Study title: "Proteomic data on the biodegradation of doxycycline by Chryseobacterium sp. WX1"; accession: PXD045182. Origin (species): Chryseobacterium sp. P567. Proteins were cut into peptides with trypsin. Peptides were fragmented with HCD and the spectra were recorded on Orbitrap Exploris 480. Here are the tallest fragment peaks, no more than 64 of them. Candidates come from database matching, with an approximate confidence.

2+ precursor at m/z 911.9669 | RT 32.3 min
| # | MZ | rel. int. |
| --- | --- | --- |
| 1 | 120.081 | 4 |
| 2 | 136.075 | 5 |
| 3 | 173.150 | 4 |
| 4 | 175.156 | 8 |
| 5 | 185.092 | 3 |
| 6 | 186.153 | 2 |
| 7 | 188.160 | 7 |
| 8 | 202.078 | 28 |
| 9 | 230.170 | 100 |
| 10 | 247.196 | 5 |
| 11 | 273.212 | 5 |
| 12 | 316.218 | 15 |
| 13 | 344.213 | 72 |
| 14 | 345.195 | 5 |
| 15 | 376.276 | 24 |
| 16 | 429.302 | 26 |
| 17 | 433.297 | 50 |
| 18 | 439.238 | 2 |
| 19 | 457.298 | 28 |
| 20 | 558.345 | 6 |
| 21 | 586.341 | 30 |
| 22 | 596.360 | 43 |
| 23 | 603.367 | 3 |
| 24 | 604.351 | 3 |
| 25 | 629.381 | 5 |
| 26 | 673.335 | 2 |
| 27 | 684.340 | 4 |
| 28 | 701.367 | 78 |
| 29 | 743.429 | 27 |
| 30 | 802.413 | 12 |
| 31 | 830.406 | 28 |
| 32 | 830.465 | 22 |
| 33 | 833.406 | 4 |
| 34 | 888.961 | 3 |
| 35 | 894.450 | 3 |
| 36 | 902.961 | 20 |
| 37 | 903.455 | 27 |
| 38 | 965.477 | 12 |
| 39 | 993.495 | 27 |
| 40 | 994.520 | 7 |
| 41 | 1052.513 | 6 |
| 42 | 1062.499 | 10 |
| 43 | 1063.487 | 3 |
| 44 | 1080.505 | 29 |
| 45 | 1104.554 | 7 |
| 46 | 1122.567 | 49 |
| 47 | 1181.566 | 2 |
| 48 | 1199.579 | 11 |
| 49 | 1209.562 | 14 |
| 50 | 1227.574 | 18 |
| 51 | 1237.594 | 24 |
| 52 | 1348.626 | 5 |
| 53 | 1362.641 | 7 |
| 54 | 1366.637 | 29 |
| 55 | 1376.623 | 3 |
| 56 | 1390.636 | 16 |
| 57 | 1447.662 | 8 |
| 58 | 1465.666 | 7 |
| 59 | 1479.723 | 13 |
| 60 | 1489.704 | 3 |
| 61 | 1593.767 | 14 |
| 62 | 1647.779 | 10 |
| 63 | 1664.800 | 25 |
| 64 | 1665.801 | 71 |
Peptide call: [+229.1629]-NIEDEYSFYGK[+229.1629]
Conf.: 99%
Monoisotopic mass: 1821.9191 Da
Intensity explained: 76%
Bonds covered: 10 of 10
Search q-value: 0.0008
Order not fixed by the main ion series: none
Annotation:
| m/z | ion |
|---|---|
| 230.170 | cleaved tag |
| 701.367 | b4+ |
| 344.213 | b1+ |
| 433.297 | y2+ |
| 1122.567 | y7+ |
| 596.360 | y3+ |
| 586.341 | b3+ |
| 1366.637 | y9+ |
| 1080.505 | b7+ |
| 830.406 | b5+ |
| 457.298 | b2+ |
| 903.455 | prec-NH3++ |
| 743.429 | y4+ |
| 429.302 | a2+ |
| 376.276 | y1+ |
| 1237.594 | y8+ |
| 830.465 | y5+ |
| 902.961 | prec-H2O++ |
| 1227.574 | b8+ |
| 1390.636 | b9+ |
| 316.218 | a1+ |
| 1209.562 | b8-H2O+ |
| 1479.723 | y10+ |
| 802.413 | a5+ |
| 1199.579 | a8+ |
| 1062.499 | b7-H2O+ |
| 1447.662 | b10+ |
| 1362.641 | a9+ |
| 1104.554 | y7-H2O+ |
| 558.345 | a3+ |
| 1052.513 | a7+ |
| 1348.626 | y9-H2O+ |
| 136.075 | immonium Y |
| 120.081 | immonium F |
| 684.340 | b4-NH3+ |
| 1063.487 | b7-NH3+ |